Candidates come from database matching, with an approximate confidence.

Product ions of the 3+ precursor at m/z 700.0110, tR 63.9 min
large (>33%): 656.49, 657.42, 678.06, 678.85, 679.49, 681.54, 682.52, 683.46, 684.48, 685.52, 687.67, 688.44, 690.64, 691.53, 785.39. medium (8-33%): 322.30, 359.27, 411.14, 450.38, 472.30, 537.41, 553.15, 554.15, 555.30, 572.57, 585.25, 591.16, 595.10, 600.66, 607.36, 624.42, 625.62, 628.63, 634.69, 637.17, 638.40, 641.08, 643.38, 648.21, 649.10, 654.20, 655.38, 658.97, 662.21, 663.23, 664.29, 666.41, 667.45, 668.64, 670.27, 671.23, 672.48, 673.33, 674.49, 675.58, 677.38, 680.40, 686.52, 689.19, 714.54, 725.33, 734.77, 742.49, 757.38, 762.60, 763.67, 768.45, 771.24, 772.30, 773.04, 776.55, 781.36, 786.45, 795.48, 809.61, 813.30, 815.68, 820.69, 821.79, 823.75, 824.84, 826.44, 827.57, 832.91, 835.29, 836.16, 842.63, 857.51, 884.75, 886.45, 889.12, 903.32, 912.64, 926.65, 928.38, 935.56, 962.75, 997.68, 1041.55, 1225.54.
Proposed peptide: EVTVQNAPVM[Oxidation]DITFSQFR
Certainty: probable
Chemical formula: C92H144N24O30S
Theoretical neutral mass: 2097.0201 Da
Precursor neutral mass: 2097.011 Da
Residues the ladder does not order: E1-V2, T3-N6, P8-I12
Peaks accounted for: {"y2": 322.30, "y3": 450.38, "y4": 537.41, "y5": 684.48, "y6": 785.39, "y11^2": 678.85, "y12^2": 714.54, "y16^2": 935.56, "b7": 742.49, "b14^2": 781.36, "b16^2": 889.12, "b17^2": 962.75, "y6 13C": 786.45}

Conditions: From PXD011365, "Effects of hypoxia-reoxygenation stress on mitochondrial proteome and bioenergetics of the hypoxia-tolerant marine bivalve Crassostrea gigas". This one is from Magallana gigas. The sample: material: gill mitochondria. Proteins were proteolysed with trypsin. Spectra were acquired by CID fragmentation. Low-resolution MS/MS; allow 0.5 m/z on fragment masses.